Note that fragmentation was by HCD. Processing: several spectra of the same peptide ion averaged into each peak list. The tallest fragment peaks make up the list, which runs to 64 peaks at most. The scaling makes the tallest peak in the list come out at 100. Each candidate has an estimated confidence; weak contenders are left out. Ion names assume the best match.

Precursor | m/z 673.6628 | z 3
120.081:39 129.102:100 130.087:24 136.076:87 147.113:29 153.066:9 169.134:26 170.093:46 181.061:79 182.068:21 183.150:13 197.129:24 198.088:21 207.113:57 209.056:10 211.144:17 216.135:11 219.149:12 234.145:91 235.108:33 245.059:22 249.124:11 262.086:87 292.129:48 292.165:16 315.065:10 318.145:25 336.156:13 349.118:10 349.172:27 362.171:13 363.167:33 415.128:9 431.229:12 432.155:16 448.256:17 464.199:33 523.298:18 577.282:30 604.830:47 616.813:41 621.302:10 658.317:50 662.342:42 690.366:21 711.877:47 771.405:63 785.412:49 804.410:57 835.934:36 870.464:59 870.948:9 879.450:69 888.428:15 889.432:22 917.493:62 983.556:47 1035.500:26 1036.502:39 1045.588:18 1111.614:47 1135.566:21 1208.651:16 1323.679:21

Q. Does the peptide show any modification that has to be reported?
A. Yes. Modification entry: oxidation on M2.

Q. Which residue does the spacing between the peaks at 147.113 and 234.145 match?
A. The gap equals 87.032 and corresponds to serine (S), which has a residue mass of 87.032.

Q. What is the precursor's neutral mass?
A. Multiplying (m/z − 1.00728) by 3 gives a neutral mass of 2017.967 Da.

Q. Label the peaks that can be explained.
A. y1 = 147.113; y2 = 234.145; y3 = 349.172; y4 = 464.199; y5 = 577.282; y6 = 690.366; y7 = 804.410; y8 = 917.493; y9 = 1045.588; y9++ = 523.298; y10 = 1208.651; y10++ = 604.830; y11 = 1323.679; y11++ = 662.342; y12++ = 711.877; y13++ = 785.412; y15++ = 879.450; b2 = 262.086; b3 = 349.118; y1-H2O = 129.102; y1-NH3 = 130.087; y2-H2O = 216.135; b2-CH4SO = 198.088; b2-NH3 = 245.059; b4-H2O = 432.155; internal-TF = 249.124; internal-YK = 292.165; internal-STF-H2O = 318.145; internal-STF = 336.156; internal-FVD = 362.171; imm F = 120.081; imm Y = 136.076

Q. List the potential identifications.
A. NM[Oxidation]STFVDYKINLIDDSK (almost certain)

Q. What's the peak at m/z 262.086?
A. The peak at m/z 262.086 comes from b2, that is, the first 2 residues (NM), charge 1+.

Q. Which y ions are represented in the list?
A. y1, y2, y3, y4, y5, y6, y7, y8, y9, y10, y11, y12, y13 and y15.